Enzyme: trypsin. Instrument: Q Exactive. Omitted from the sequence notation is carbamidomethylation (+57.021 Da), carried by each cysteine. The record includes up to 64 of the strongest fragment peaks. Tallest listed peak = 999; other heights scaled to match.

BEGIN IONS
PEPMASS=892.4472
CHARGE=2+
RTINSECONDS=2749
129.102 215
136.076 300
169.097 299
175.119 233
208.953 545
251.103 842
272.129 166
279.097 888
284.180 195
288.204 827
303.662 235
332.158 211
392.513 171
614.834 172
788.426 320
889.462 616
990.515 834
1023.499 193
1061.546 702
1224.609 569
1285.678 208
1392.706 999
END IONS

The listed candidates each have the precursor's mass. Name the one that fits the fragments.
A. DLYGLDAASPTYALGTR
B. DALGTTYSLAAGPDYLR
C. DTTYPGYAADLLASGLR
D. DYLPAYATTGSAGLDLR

DYLPAYATTGSAGLDLR, option D.

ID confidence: 99%
Peak annotations:
m/z 175.119: y1
m/z 288.204: y2
m/z 788.426: y8
m/z 889.462: y9
m/z 990.515: y10
m/z 1061.546: y11
m/z 1224.609: y12
m/z 1392.706: y14
m/z 279.097: b2
m/z 251.103: a2
m/z 169.097: internal-PA
m/z 332.158: internal-PAY
m/z 136.076: immonium Y